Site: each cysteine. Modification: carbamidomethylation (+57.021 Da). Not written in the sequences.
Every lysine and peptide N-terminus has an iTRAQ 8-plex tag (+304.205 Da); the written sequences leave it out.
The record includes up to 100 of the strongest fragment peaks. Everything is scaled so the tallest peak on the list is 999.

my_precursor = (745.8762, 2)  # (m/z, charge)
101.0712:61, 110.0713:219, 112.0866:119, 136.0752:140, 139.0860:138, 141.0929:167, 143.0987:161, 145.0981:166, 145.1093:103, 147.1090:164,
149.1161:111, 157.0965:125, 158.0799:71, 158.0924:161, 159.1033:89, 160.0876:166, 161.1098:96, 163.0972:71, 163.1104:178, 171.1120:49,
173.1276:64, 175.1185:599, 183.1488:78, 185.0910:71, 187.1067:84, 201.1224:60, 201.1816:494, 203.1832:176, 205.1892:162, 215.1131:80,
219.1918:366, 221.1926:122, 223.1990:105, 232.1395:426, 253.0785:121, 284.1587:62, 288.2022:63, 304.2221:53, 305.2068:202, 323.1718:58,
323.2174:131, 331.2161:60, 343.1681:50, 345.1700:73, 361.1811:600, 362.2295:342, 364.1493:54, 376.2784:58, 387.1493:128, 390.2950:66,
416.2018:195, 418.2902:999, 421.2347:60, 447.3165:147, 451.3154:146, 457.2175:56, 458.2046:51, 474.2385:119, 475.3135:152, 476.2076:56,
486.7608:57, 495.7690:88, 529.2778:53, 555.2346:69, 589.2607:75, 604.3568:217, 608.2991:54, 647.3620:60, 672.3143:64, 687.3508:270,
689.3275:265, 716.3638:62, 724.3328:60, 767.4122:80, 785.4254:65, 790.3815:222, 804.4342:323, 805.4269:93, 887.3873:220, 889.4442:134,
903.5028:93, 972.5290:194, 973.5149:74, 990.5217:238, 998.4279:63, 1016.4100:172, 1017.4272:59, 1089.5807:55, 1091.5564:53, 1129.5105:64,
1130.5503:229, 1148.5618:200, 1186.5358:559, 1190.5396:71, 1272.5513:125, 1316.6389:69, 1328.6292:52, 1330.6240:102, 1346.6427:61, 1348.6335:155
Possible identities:
- GIEYTFDEGR (confidence 99%)
Modifications: only the fixed ones
Error: +1.5 ppm
Backbone bonds with an ion: 8 of 9
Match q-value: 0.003
Neutral mass: 1489.738 Da
Peptide ends: one end was not made by the enzyme
Order not fixed by the main ion series: T5-F6
Matched peaks:
immonium R-NH3: 112.0866
immonium Y: 136.0752
y(1)-NH3: 158.0924
y(1): 175.1185
y(2)-NH3: 215.1131
y(2): 232.1395
y(3)-H2O: 343.1681
y(3): 361.1811
b(1): 362.2295
internal TFD: 364.1493
a(2): 447.3165
y(4)-H2O: 458.2046
b(2): 475.3135
y(4): 476.2076
b(3): 604.3568
y(6): 724.3328
b(4): 767.4122
y(7): 887.3873
y(8)-H2O: 998.4279
y(9): 1129.5105
b(7): 1130.5503
b(9): 1316.6389

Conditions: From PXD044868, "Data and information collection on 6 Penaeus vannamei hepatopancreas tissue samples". The sample material stems from Penaeus vannamei. The sample: material: hepatopancreas; treatment: white spot syndrome virus infection; time: 12 h post infection. Proteolysis: trypsin. The peptides were measured on Q Exactive HF.